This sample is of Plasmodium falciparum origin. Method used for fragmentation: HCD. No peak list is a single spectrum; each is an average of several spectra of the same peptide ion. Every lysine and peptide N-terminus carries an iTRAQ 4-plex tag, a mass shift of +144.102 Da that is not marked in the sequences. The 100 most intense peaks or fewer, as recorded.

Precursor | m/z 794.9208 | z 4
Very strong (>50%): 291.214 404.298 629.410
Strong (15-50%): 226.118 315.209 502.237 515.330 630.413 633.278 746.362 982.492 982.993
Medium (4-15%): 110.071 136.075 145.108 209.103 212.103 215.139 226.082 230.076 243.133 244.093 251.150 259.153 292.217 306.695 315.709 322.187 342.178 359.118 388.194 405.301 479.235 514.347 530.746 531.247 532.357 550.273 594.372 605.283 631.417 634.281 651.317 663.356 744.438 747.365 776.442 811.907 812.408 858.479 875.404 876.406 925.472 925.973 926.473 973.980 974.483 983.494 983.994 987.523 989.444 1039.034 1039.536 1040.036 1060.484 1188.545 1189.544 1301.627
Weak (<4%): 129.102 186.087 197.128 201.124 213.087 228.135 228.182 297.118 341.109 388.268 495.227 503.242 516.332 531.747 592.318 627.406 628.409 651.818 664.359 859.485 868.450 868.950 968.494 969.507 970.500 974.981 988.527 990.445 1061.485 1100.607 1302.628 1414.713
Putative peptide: NENMLENAQLIAHLNNIIENDPQLK (prob. 0.99)
PTMs: only the fixed ones
Molecular formula: C131[13C]6H226N38[15N]2O44S
Calculated mass: 3175.6539 Da
Intensity explained: 87%
Cleavages seen: 23 of 24
From protein: Hsp70-Hsp90 organising protein (HOP, Q8ILC1)
Organism: Plasmodium falciparum
Order not shown by the fragments: A12-H13
Peak identities: 110.071 -> Imm-H, 145.108 -> tag ion, 186.087 -> NA internal, 209.103 -> AH internal, 213.087 -> DP internal, 215.139 -> LE-CO internal, 226.082 -> EN-H2O internal, 226.118 -> PQ internal, 228.135 -> LN internal, 230.076 -> ND internal, 243.133 -> LE internal, 244.093 -> EN internal, 251.150 -> HL internal, 259.153 -> b1, 291.214 -> y1, 292.217 -> y1 iso1, 306.695 -> y4-NH3++, 315.209 -> y4++, 315.709 -> y4++ iso1, 322.187 -> IAH internal, 341.109 -> END-H2O internal, 342.178 -> LNN internal, 359.118 -> END internal, 388.194 -> b2, 404.298 -> y2, 405.301 -> y2 iso1, 479.235 -> HLNN internal, 502.237 -> b3, 503.242 -> b3 iso1, 514.347 -> y3-H2O, 515.330 -> y3-NH3, 516.332 -> y3-NH3 iso1, 532.357 -> y3, 605.283 -> a4, 629.410 -> y4, 630.413 -> y4 iso1, 631.417 -> y4 iso2, 633.278 -> b4, 634.281 -> b4 iso1, 744.438 -> y5, 746.362 -> b5, 747.365 -> b5 iso1, 811.907 -> b13++, 812.408 -> b13++ iso1, 858.479 -> y6, 859.485 -> y6 iso1, 868.450 -> b14++, 868.950 -> b14++ iso1, 875.404 -> b6, 876.406 -> b6 iso1, 925.472 -> b15++, 925.973 -> b15++ iso1, 926.473 -> b15++ iso2, 969.507 -> y7-H2O, 970.500 -> y7-H2O iso1, 973.980 -> b16-NH3++, 974.483 -> b16-NH3++ iso1, 974.981 -> b16-NH3++ iso2, 982.492 -> b16++, 982.993 -> b16++ iso1, 983.494 -> b16++ iso2, 983.994 -> b16++ iso3, 987.523 -> y7, 988.527 -> y7 iso1, 989.444 -> b7, 990.445 -> b7 iso1, 1039.034 -> b17++, 1039.536 -> b17++ iso1, 1040.036 -> b17++ iso2, 1060.484 -> b8, 1061.485 -> b8 iso1, 1100.607 -> y8, 1188.545 -> b9, 1189.544 -> b9 iso1, 1301.627 -> b10, 1302.628 -> b10 iso1, 1414.713 -> b11